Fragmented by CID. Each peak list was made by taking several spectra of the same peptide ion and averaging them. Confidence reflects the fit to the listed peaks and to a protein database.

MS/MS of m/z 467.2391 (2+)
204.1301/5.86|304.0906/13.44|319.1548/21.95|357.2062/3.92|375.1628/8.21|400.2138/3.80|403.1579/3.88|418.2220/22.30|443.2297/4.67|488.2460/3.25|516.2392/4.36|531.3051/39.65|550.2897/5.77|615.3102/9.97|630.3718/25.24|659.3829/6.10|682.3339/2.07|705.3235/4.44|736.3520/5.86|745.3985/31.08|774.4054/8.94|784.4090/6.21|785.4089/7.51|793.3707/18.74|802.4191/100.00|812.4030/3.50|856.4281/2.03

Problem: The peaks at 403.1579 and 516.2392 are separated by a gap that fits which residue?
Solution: Observed difference: 113.0813. Matching residue: leucine or isoleucine (L/I). Residue mass: 113.0841.

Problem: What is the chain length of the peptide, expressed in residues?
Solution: A total of 9 residues.

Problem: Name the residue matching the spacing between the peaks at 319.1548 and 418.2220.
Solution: The distance between the peaks is 99.0672, which fits the residue mass of valine (V), 99.0684.

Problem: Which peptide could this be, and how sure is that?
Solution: MGDVLVDGK, 0.99

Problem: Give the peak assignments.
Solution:
  204.1301 y_2
  304.0906 b_3
  319.1548 y_3
  375.1628 a_4
  400.2138 y_4-H2O
  403.1579 b_4
  418.2220 y_4
  488.2460 a_5
  516.2392 b_5
  531.3051 y_5
  615.3102 b_6
  630.3718 y_6
  745.3985 y_7
  784.4090 y_8-H2O
  802.4191 y_8

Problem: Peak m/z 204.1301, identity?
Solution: Peak at m/z 204.1301, assigned y_2: the last 2 residues (GK), charge 1+.

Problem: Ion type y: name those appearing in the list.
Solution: y2, y3, y4, y5, y6, y7 and y8.

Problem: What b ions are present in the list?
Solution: b3, b4, b5 and b6.

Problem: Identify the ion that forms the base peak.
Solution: Peak m/z 802.4191 -> y_8: the last 8 residues (GDVLVDGK), charge 1+.